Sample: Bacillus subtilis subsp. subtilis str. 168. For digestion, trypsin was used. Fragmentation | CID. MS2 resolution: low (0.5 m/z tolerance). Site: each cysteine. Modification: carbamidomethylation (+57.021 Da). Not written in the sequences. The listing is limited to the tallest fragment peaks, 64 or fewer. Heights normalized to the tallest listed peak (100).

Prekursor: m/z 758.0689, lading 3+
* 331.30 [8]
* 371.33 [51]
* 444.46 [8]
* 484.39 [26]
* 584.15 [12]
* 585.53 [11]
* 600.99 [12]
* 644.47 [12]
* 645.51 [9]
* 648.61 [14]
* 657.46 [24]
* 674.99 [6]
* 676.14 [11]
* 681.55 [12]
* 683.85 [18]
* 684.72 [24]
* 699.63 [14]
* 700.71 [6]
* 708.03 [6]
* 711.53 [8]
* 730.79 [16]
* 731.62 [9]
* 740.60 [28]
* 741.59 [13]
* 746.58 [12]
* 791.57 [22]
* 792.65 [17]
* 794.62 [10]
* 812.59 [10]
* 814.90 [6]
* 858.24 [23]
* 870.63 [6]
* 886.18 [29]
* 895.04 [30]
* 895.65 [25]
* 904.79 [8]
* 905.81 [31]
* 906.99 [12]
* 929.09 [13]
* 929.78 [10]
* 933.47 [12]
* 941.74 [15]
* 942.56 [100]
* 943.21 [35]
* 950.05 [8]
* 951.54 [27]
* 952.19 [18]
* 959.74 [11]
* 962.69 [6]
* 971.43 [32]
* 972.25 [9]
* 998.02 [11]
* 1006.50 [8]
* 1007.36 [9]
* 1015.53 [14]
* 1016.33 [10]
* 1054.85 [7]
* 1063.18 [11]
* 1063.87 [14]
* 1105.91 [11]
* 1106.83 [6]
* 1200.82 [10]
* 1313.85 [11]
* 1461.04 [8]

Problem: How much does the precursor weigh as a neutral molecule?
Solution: The m/z less the proton mass (1.00728), all multiplied by 3, is 2271.185 Da.

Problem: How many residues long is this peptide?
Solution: Residue count: 21.

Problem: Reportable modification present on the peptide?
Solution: None.

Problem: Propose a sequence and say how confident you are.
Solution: {"PSEINGIETMAGLFINTIPVR": 0.99}

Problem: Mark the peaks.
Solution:
b18-H2O^2 942.56
y3 371.33
y18-H2O^2 971.43
b17^2 895.04
b17-H2O^2 886.18
b18^2 951.54
y4 484.39
b13^2 or y12-H2O^2 657.46
b9 or y8-H2O 941.74
y6 699.63
b13-H2O^2 648.61
y6-H2O 681.55
y11^2 or b12^2 600.99
y5 585.53
b13 1313.85
y8 959.74
y11 or b12 1200.82
y7-H2O 794.62
y7 812.59
b7 711.53
y9-H2O 1054.85
y6 isotope 700.71
y13-H2O^2 708.03